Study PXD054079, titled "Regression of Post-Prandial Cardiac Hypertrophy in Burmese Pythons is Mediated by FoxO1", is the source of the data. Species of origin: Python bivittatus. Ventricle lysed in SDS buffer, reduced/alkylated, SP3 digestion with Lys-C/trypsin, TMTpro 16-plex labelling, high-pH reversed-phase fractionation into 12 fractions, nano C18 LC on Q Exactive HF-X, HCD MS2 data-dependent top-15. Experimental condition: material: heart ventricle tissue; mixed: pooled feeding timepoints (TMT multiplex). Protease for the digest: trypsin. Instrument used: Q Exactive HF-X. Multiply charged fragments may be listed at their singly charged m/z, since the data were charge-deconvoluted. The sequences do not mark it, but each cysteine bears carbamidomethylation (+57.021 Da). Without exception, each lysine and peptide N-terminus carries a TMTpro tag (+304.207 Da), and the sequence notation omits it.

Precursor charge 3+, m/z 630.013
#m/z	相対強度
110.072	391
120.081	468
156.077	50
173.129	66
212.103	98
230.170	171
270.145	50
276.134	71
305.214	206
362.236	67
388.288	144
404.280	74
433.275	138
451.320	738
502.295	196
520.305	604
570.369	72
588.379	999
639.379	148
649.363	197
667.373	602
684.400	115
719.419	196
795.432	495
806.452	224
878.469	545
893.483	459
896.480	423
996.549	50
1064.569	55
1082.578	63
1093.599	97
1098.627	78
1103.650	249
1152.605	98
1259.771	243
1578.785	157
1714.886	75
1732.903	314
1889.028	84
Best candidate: GASFQTVSSMHK
Conf.: confident
Mods: only the fixed ones | Matched intensity: 78% | Organism: Python bivittatus | Observed mass: 1887.017 Da | Stretches of unproven order: none
Fragment ions: 110.072 [imm H], 120.081 [imm F], 276.134 [internal FQ], 305.214 [whole tag], 362.236 [b1], 433.275 [b2], 451.320 [y1], 502.295 [b3-H2O], 520.305 [b3], 570.369 [y2-H2O], 588.379 [y2], 639.379 [a4], 649.363 [b4-H2O], 667.373 [b4], 719.419 [y3], 795.432 [b5], 806.452 [y4], 878.469 [b6-H2O], 893.483 [y5], 896.480 [b6], 1064.569 [b8-H2O], 1082.578 [b8], 1093.599 [y7]